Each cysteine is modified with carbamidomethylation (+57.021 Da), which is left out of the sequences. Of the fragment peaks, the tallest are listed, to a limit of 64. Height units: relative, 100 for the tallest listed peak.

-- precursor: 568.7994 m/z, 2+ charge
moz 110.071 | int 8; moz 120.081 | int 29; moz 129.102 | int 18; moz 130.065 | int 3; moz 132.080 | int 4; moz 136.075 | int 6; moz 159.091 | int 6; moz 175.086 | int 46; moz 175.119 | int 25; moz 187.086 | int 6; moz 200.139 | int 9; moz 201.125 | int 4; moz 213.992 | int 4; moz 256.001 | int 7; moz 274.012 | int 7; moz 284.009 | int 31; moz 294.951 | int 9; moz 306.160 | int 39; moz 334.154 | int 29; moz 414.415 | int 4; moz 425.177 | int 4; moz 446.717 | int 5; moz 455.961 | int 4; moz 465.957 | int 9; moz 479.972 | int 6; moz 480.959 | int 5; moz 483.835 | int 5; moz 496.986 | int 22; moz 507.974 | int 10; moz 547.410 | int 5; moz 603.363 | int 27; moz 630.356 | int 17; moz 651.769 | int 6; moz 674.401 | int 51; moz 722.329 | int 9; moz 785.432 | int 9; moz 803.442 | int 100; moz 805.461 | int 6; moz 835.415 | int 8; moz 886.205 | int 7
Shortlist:
1. FWEAALLMR - 0.99
Elemental formula: C54H81N13O12S; Calculated monoisotopic mass: 1135.5848 Da; Explained intensity: 52%; Cleavages seen: 5 of 8; From protein: Zinc finger protein 865 (ZNF865, P0CJ78); Neutral mass: 1135.584 Da
Marked peaks:
moz 110.071 | int 8 | ion unassigned; moz 120.081 | int 29 | ion imm(F); moz 129.102 | int 18 | ion unassigned; moz 130.065 | int 3 | ion unassigned; moz 132.080 | int 4 | ion unassigned; moz 136.075 | int 6 | ion unassigned; moz 159.091 | int 6 | ion imm(W); moz 175.086 | int 46 | ion unassigned; moz 175.119 | int 25 | ion y(1); moz 187.086 | int 6 | ion unassigned; moz 200.139 | int 9 | ion unassigned; moz 201.125 | int 4 | ion unassigned; moz 213.992 | int 4 | ion unassigned; moz 256.001 | int 7 | ion unassigned; moz 274.012 | int 7 | ion unassigned; moz 284.009 | int 31 | ion unassigned; moz 294.951 | int 9 | ion unassigned; moz 306.160 | int 39 | ion y(2); moz 334.154 | int 29 | ion b(2); moz 414.415 | int 4 | ion unassigned; moz 425.177 | int 4 | ion unassigned; moz 446.717 | int 5 | ion unassigned; moz 455.961 | int 4 | ion unassigned; moz 465.957 | int 9 | ion unassigned; moz 479.972 | int 6 | ion unassigned; moz 480.959 | int 5 | ion unassigned; moz 483.835 | int 5 | ion unassigned; moz 496.986 | int 22 | ion unassigned; moz 507.974 | int 10 | ion unassigned; moz 547.410 | int 5 | ion unassigned; moz 603.363 | int 27 | ion y(5); moz 630.356 | int 17 | ion unassigned; moz 651.769 | int 6 | ion unassigned; moz 674.401 | int 51 | ion y(6); moz 722.329 | int 9 | ion unassigned; moz 785.432 | int 9 | ion y(7)-H2O; moz 803.442 | int 100 | ion y(7); moz 805.461 | int 6 | ion unassigned; moz 835.415 | int 8 | ion unassigned; moz 886.205 | int 7 | ion unassigned

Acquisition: The sample derives from Homo sapiens. The digest was prepared with trypsin. Precursors were fragmented using HCD.